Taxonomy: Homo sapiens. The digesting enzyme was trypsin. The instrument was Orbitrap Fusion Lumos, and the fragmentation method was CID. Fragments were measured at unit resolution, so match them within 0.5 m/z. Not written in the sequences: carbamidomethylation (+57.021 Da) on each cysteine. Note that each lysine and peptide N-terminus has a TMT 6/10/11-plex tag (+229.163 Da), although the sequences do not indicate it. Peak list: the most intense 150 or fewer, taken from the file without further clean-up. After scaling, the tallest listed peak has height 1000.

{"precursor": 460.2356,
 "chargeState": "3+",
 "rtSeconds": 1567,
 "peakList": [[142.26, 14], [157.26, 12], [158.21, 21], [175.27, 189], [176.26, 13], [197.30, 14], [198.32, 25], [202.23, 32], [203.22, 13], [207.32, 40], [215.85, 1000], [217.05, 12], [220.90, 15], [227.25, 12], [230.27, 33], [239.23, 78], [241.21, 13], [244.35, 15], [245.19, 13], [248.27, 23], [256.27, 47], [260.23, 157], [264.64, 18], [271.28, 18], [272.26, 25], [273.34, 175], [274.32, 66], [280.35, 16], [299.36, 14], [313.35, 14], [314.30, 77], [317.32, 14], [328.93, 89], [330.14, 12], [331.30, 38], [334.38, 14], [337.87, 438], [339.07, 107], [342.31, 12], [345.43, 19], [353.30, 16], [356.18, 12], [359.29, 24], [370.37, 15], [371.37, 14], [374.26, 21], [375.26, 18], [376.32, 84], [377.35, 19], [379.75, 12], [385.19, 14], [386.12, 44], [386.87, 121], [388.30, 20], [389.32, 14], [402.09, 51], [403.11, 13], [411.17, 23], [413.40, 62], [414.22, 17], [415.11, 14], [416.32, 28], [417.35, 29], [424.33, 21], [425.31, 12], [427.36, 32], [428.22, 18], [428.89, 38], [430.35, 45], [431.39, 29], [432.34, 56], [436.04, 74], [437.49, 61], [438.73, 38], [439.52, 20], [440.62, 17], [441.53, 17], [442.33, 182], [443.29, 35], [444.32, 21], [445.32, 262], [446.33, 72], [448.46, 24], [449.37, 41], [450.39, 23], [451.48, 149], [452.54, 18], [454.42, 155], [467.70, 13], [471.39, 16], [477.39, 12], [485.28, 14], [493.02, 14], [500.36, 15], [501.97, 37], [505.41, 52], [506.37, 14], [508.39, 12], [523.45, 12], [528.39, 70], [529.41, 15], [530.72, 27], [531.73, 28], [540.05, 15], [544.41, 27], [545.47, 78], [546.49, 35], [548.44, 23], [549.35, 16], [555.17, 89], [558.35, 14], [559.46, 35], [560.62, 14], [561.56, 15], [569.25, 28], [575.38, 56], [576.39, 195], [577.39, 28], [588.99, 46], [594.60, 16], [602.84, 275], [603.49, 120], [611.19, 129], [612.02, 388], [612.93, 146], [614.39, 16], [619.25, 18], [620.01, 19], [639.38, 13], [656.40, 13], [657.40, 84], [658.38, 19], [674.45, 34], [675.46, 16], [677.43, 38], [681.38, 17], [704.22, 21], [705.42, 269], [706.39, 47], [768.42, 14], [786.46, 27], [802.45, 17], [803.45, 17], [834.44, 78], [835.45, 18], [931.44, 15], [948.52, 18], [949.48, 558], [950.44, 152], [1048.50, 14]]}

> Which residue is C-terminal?
Arginine [R].

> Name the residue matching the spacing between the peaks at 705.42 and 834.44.
Between the peaks lies a gap of 129.02, matching glutamate (E), for which the residue mass is 129.04.

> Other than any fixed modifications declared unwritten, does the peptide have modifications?
No.

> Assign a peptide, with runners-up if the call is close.
SQMEEDVRR
Probability correct: 99%

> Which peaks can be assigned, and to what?
175.27 is y1; 215.85 is y3^2; 273.34 is y4^2; 314.30 is y2-17; 328.93 is y5-18^2; 331.30 is y2; 337.87 is y5^2; 417.35 is a2; 427.36 is b2-18; 430.35 is y3; 445.32 is b2; 446.33 is b2 iso1; 454.42 is p-18^3; 545.47 is y4; 546.49 is y4 iso1; 548.44 is a3; 576.39 is b3; 577.39 is b3 iso1; 602.84 is b8^2; 657.40 is y5-17; 658.38 is y5-17 iso1; 674.45 is y5; 675.46 is y5 iso1; 705.42 is b4; 706.39 is b4 iso1; 834.44 is b5; 835.45 is b5 iso1; 949.48 is b6; 950.44 is b6 iso1

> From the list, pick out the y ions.
y1, y2, y3, y4 and y5.

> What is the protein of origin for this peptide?
Laminin subunit beta-3 (LAMB3, Q13751), residues 879 to 887.

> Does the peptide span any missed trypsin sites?
Yes: after R8 (1 in all).

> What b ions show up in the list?
b2, b3, b4, b5, b6 and b8.